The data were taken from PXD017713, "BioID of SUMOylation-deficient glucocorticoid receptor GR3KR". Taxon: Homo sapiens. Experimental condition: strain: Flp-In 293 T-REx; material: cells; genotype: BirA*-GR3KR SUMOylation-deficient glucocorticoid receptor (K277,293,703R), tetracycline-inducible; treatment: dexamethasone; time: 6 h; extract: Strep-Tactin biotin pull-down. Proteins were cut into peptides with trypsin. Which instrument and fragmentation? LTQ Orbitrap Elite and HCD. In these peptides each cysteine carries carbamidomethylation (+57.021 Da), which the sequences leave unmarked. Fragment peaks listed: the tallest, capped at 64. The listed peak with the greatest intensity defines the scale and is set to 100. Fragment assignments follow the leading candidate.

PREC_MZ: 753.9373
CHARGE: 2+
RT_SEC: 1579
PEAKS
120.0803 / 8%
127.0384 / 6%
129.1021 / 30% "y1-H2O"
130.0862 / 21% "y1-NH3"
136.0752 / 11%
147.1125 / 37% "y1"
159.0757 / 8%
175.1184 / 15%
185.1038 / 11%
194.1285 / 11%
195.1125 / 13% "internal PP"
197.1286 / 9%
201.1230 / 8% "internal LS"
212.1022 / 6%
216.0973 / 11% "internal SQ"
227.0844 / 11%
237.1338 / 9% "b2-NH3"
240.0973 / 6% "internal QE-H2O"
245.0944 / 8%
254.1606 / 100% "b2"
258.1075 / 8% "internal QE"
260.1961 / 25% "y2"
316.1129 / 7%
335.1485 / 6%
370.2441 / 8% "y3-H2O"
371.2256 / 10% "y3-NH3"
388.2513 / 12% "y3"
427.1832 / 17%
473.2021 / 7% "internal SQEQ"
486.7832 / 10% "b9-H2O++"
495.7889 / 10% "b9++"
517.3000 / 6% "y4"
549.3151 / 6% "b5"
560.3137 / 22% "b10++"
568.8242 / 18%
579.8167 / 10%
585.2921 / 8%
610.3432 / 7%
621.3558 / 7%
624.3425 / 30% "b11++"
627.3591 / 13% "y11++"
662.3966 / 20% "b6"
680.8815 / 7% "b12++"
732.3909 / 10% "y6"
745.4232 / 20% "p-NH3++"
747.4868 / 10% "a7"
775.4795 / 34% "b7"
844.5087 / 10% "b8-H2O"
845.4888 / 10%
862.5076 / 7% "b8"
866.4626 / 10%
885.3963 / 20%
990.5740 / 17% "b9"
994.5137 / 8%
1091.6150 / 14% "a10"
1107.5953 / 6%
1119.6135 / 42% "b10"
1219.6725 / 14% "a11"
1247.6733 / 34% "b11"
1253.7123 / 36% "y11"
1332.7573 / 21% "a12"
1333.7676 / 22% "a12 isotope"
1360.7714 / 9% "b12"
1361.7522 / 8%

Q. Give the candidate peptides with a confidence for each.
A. PRPPTLLSQEQIK
Probability correct: 99%

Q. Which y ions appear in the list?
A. y1, y2, y3, y4, y6 and y11.

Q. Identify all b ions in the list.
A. b2, b5, b6, b7, b8, b9, b10, b11 and b12.